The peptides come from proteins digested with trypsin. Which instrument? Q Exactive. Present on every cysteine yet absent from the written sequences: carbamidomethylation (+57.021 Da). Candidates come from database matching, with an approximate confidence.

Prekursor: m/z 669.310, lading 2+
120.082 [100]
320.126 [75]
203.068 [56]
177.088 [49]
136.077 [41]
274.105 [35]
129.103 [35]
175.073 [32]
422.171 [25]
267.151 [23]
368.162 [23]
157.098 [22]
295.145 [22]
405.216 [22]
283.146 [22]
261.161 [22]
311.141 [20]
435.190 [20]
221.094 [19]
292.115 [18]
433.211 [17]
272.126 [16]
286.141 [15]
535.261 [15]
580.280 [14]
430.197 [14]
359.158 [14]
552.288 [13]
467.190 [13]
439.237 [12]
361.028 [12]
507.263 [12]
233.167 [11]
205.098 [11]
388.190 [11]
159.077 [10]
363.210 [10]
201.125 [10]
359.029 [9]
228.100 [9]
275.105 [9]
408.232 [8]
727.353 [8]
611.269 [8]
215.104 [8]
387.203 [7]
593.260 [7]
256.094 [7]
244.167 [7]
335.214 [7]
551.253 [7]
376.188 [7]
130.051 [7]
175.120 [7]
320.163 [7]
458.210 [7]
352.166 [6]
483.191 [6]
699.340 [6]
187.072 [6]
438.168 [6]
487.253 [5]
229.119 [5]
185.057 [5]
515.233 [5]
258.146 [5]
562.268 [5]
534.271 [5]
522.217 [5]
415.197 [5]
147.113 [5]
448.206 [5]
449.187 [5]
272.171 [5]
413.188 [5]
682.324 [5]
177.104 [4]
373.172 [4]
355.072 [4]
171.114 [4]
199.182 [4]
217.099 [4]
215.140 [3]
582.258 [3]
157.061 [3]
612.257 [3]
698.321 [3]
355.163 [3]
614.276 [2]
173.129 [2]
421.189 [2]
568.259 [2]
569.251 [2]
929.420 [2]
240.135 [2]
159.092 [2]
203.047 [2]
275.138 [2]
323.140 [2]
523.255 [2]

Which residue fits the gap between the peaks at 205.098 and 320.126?
Gap: 115.028 | Match: aspartate (D) | Residue mass: 115.027

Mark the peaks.
  177.088 y2
  292.115 y3
  448.206 y5
  611.269 y6
  205.098 b2
  320.126 b3
  433.211 b4
  580.280 b5
  727.353 b6
  159.077 y2-H2O
  274.105 y3-H2O
  373.172 y4-H2O
  430.197 y5-H2O
  593.260 y6-H2O
  415.197 b4-H2O
  562.268 b5-H2O
  929.420 b8-H2O
  177.104 a2
  405.216 a4
  552.288 a5
  272.126 internal GVD
  286.141 internal GDL
  320.163 internal YGV
  359.158 internal GVDS
  368.162 internal FYG
  376.188 internal DLF
  408.232 internal LFF
  435.190 internal YGVD
  458.210 internal FFY
  515.233 internal FFYG
  523.255 internal DLFF
  120.082 immonium F
  136.077 immonium Y

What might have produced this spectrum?
FGDLFFYGVDSA
Estimated probability: 0.99
Next best: -

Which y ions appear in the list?
y2, y3, y5 and y6.

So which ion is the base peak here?
That peak, m/z 120.082, is immonium F: the immonium ion of phenylalanine.